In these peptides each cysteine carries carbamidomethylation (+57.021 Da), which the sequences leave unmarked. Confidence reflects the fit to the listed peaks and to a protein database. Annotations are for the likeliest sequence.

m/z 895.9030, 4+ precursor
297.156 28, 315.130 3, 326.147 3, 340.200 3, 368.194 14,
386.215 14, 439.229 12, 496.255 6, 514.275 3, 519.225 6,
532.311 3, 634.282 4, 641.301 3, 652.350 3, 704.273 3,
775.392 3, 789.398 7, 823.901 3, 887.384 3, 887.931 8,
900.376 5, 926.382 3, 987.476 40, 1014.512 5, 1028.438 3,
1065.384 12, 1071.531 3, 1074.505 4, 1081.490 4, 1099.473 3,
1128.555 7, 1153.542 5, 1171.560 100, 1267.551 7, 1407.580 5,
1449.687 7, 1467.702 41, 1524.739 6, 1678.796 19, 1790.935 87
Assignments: b4 at 297.156, internal-GEQ at 315.130, a5 at 340.200, b5 at 368.194, b6 at 439.229, b7 at 496.255, y6 at 532.311, y13-H2O^2+ at 641.301, y8 at 775.392, y10 at 987.476, y11 at 1074.505, b14 at 1081.490, y12-H2O at 1153.542, y12 at 1171.560, b16 at 1267.551, y15-H2O at 1449.687, y15 at 1467.702
Peptide: AGAPAAGPESGSGAGEQAADTDSGTPAQPSPDQDSGAAVK
P(correct): 0.90
Molecular formula: C144H226N44O63
Calculated mass: 3579.5833 Da
Mass error: -0.1 ppm
Matched intensity: 57%
Source protein: SPFH domain / Band 7 family protein (SRIMR7_26010, A0ABY3Z5P4)
Protein positions: 46-85
Taxon: Streptomyces rimosus
Precursor neutral mass: 3579.583 Da
Residues whose order the peaks leave open: A1-P4, P8-A14, G15-E16, Q17-T25, P26-Q28, P31-D32, Q33-D34, S35-K40

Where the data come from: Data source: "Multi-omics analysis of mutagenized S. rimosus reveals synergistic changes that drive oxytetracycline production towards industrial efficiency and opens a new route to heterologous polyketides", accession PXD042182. The sample was obtained from Streptomyces rimosus subsp. rimosus. Conditions of this sample: material: cells. Digest: trypsin. Analysis was carried out on Q Exactive HF. Peaks come from MaxQuant's processed lists, in which most multiply charged fragments are given as 1+.